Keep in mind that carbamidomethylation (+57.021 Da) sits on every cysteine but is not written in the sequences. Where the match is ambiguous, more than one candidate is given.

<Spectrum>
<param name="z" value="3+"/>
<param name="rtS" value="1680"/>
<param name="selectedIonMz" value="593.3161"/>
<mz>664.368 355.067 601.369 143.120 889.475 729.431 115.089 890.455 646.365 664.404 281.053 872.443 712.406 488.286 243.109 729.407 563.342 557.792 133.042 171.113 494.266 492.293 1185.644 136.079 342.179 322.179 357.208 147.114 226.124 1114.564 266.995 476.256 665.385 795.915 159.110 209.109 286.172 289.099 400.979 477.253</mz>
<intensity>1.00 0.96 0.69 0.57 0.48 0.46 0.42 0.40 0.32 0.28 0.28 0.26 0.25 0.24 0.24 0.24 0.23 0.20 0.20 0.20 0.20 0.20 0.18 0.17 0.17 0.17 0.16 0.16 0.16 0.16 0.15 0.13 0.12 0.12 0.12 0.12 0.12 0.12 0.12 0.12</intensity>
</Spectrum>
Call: GIIAHATPQCQINQVK
Confidence in the match: firm, 99%
Chemical formula: C76H128N24O23S | Precursor mass error: -2.3 ppm | Cleavages seen: 8 of 15 | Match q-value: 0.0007 | Observed mass: 1776.926 Da | Order not fixed by the main ion series: G1-I2, I3-H5, A6-T7, P8-Q9, N13-V15
Annotated peaks: 133.042 [imm C(cam)]; 143.120 [a2]; 147.114 [y1]; 171.113 [b2]; 243.109 [int NQ]; 289.099 [int QC]; 342.179 [int NQV]; 357.208 [y3-NH3]; 488.286 [y4]; 492.293 [b5]; 557.792 [y9++]; 601.369 [y5]; 646.365 [b7-H2O]; 664.368 [b7]; 712.406 [y6-NH3]; 729.431 [y6]; 795.915 [y14-NH3++]; 872.443 [y7-NH3]; 889.475 [b9]; 1114.564 [y9]

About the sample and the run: The study covers Pan troglodytes and Pongo pygmaeus. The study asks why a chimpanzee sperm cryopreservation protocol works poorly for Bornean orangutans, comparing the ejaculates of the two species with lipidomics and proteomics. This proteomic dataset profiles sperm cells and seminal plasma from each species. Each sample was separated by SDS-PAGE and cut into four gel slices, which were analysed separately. Conditions of this sample: material: seminal plasma. Protein digestion was performed with trypsin. Instrument: Orbitrap Fusion.